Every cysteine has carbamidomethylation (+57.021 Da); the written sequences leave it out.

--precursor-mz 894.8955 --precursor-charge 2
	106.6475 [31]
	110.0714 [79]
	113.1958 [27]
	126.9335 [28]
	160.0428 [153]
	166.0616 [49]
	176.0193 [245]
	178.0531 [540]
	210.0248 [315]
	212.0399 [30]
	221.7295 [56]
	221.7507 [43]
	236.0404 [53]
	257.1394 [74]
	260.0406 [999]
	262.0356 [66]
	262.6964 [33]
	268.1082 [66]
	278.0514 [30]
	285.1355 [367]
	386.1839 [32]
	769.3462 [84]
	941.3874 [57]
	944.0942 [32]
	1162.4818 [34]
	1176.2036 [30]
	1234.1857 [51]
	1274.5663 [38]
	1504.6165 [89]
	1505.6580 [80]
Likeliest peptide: FHTELGYGDGYGSTER
How sure: strong
Also possible: nothing close
Calculated monoisotopic mass: 1787.7751 Da | Precursor error: +0.8 ppm | Intensity explained: 19% | Backbone bonds with an ion: 5 of 15 | Observed mass: 1787.776 Da
Fragment ions: {"b2": 285.1355, "y7": 769.3462, "immonium H": 110.0714, "a2": 257.1394, "y9": 941.3874, "y12": 1274.5663, "b3": 386.1839}

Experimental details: The proteins were cleaved with trypsin. Measured on Orbitrap Fusion. Multiply charged fragments may be listed at their singly charged m/z, since the data were charge-deconvoluted.